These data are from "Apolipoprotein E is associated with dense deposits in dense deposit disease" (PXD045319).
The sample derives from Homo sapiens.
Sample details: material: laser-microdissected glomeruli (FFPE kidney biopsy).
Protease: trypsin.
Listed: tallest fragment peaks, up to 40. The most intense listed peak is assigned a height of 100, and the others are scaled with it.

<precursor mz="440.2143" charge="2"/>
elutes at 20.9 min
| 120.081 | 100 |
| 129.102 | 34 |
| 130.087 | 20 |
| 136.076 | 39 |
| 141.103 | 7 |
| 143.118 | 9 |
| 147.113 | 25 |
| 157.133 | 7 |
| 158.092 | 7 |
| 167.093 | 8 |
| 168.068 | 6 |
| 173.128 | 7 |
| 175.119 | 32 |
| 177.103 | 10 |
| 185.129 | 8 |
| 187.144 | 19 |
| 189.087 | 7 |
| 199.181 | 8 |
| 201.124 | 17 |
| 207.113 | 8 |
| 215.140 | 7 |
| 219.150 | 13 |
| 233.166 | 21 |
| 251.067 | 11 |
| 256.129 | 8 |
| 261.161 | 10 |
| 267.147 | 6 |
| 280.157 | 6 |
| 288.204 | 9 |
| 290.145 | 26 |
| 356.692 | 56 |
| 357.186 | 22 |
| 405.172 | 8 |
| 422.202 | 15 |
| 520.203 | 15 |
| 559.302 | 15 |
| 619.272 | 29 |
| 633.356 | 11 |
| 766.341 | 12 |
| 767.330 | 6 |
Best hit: IFVN[Deamidated]DDR - 99%
Calculated monoisotopic mass: 878.4134 Da; Bond coverage: 6 of 6; Protein: Interleukin enhancer-binding factor 3 (ILF3, Q12906); Residues: 6-12
Peak identities: 120.081 F immonium | 175.119 y1 | 619.272 y5 | 290.145 y2 | 233.166 a2 | 520.203 y4 | 766.341 y6 | 261.161 b2 | 405.172 y3 | 158.092 y1-NH3